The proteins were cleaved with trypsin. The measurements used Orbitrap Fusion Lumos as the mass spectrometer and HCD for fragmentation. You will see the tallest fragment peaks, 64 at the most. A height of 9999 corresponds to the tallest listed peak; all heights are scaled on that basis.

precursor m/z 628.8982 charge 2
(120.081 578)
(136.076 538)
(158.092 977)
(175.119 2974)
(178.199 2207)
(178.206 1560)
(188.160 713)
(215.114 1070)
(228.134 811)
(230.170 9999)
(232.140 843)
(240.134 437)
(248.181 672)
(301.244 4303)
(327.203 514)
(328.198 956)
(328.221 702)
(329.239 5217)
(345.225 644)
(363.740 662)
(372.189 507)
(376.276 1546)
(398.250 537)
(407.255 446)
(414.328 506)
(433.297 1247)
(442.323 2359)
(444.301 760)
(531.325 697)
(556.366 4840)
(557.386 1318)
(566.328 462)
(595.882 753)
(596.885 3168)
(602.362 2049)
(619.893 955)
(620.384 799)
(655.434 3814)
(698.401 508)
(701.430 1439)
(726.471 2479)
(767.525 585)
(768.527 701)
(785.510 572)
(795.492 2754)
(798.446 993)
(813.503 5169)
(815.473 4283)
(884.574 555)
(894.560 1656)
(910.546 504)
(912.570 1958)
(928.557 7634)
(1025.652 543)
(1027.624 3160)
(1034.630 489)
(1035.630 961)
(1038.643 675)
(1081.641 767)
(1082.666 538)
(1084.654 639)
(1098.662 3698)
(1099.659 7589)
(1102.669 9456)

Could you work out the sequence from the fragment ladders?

The precursor sits at m/z 628.8982 with charge 2+, so the neutral mass is 1255.782 Da.

The y series goes from the C-terminus, and its starting value is water plus a proton (19.018):
y1 175.119: +156.101 = R
y2 232.140: +57.021 = G
y3 345.225: +113.085 = L/I
y5 531.325: +186.100 = a gap (could be S + V, in either order)
y6 602.362: +71.037 = A
y7 701.430: +99.068 = V
y8 815.473: +114.043 = N
y9 928.557: +113.084 = L/I
Beyond the last y ion, up to the whole peptide (MH+): 328.23 = V with the terminal +229.16

Beginning at a proton (1.007), read the b ions from the N-terminus:
b1 329.239: +328.232 = V with the terminal +229.16
b2 442.323: +113.084 = L/I
b3 556.366: +114.043 = N
b4 655.434: +99.068 = V
b5 726.471: +71.037 = A
b6 813.503: +87.032 = S
b7 912.570: +99.067 = V
b8 1025.652: +113.082 = L/I
MH+ minus water minus the last b ion: 213.13 = a gap (could be G + R, or N + V, in either order)

It matches [+229.1629]-VINVASVLGR, which is 1255.782 Da by calculation. Telling L from I takes more than these masses.

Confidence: very strong, 99%
Explained peaks: 158.092 -> y1-NH3 | 175.119 -> y1 | 215.114 -> y2-NH3 | 228.134 -> IN internal | 230.170 -> cleaved tag | 232.140 -> y2 | 301.244 -> a1 | 327.203 -> INV internal | 328.198 -> y3-NH3 | 329.239 -> b1 | 345.225 -> y3 | 372.189 -> NVAS internal | 414.328 -> a2 | 442.323 -> b2 | 531.325 -> y5 | 556.366 -> b3 | 602.362 -> y6 | 619.893 -> precursor-H2O(2+) | 620.384 -> precursor-NH3(2+) | 655.434 -> b4 | 701.430 -> y7 | 726.471 -> b5 | 785.510 -> a6 | 795.492 -> b6-H2O | 798.446 -> y8-NH3 | 813.503 -> b6 | 815.473 -> y8 | 884.574 -> a7 | 894.560 -> b7-H2O | 910.546 -> y9-H2O | 912.570 -> b7 | 928.557 -> y9 | 1025.652 -> b8